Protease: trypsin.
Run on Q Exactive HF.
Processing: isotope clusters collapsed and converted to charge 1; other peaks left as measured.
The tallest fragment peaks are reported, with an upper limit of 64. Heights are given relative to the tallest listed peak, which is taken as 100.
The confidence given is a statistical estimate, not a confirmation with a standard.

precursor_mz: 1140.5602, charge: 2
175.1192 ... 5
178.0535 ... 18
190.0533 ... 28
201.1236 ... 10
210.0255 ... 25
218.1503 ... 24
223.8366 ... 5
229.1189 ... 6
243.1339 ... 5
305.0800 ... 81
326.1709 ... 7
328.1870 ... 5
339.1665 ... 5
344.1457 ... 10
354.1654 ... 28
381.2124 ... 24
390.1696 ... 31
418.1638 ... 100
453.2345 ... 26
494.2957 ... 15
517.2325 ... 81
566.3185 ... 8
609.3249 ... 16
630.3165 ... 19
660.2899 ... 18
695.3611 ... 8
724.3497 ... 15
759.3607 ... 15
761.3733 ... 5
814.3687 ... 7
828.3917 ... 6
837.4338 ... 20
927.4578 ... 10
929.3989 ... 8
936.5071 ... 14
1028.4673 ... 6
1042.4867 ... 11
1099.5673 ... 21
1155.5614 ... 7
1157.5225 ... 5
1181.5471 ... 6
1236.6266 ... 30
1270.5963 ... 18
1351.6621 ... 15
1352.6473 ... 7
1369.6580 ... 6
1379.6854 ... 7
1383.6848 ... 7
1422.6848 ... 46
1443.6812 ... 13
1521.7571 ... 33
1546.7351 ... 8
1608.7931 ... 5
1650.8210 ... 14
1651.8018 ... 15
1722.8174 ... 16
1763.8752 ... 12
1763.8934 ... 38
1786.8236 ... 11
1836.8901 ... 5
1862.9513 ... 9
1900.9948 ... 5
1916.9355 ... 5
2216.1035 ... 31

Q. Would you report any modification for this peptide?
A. Yes, this peptide has acetylation on the N-terminus and oxidation on M1.

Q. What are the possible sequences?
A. {"(+42.01)-M(+15.99)DLVLEVADHYVLDDLYAK": "99%"}

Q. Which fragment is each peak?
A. 218.1503 is y2 | 381.2124 is y3 | 494.2957 is y4 | 609.3249 is y5 | 724.3497 is y6 | 837.4338 is y7 | 936.5071 is y8 | 1099.5673 is y9 | 1236.6266 is y10 | 1351.6621 is y11 | 1422.6848 is y12 | 1521.7571 is y13 | 761.3733 is y13^2+ | 1763.8934 is y15 | 1862.9513 is y16 | 190.0533 is b1 | 305.0800 is b2 | 418.1638 is b3 | 517.2325 is b4 | 630.3165 is b5 | 759.3607 is b6 | 1181.5471 is b10 | 1443.6812 is b12 | 1786.8236 is b15 | 201.1236 is y2-NH3 | 354.1654 is b3-CH4SO | 453.2345 is b4-CH4SO | 566.3185 is b5-CH4SO | 695.3611 is b6-CH4SO | 1379.6854 is b12-CH4SO | 1722.8174 is b15-CH4SO | 390.1696 is a3 | 229.1189 is int. DL | 243.1339 is int. LE | 328.1870 is int. DLV | 344.1457 is int. LDD

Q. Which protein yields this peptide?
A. Delta(7)-sterol 5(6)-desaturase ERG3 (ERG3, P32353, Saccharomyces cerevisiae), residues 1 to 19.